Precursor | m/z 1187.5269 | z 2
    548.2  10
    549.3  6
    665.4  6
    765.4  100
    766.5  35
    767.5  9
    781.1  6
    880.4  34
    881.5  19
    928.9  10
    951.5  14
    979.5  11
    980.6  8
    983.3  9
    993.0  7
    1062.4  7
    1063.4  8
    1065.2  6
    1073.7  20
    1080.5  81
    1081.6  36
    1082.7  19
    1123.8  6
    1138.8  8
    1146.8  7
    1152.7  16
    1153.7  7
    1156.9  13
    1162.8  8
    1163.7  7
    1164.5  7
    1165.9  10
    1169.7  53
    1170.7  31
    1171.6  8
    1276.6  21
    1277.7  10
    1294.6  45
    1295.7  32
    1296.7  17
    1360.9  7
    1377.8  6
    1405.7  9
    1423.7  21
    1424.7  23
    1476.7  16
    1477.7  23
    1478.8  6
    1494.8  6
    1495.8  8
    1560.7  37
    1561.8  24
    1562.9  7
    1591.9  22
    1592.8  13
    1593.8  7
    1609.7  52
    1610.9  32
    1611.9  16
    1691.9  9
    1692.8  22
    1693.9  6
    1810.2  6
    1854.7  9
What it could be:
1. EVYQYMHETITVN(+0.98)GC(+57.02)PEFR: high, 99%
Modifications: deamidation on N13 and carbamidomethylation on C15; Monoisotopic mass: 2373.0406 Da; Mass error: -0.6 ppm; Matched intensity: 64%; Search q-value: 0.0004; Protein's organism: Mus musculus; Neutral mass: 2373.039 Da; Order not shown by the fragments: E1-V2, Y3-Q4, T9-T11, G14-C15, P16-R19
Fragment ions:
548.2	y4
665.4	b5-H2O
765.4	y6
766.5	y6 iso1
781.1	y13²⁺
880.4	y7
881.5	y7 iso1
951.5	b7
979.5	y8
980.6	y8 iso1
1063.4	b8-NH3 or y9-NH3
1073.7	y17²⁺
1080.5	y9 or b8
1276.6	b10-H2O or y11-H2O
1294.6	y11
1295.7	y11 iso1
1377.8	b11-H2O
1405.7	y12-H2O
1423.7	y12
1424.7	y12 iso1
1476.7	b12-H2O
1477.7	b12-NH3
1478.8	b12-NH3 iso1
1494.8	b12
1560.7	y13
1561.8	y13 iso1
1591.9	b13-H2O
1609.7	b13
1610.9	b13 iso1
1691.9	y14
1854.7	y15

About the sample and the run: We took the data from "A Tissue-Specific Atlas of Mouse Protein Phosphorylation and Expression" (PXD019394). Species sampled: Mus musculus. Part of a tissue atlas of mouse protein expression and phosphorylation across nine tissues. These runs hold brain protein expression profiled by GeLC-MS, with 12 gel slices, and testis phosphoproteome profiled by SCX fractionation and IMAC enrichment, with 12 fractions each injected twice. The sample: run type: fraction series; material: brain; extract: whole proteome, in-gel tryptic digest; fraction: 10. Cleaved with trypsin. The measurements used LTQ Orbitrap as the mass spectrometer and CID for fragmentation. Expect fragment mass errors of up to 0.5 m/z.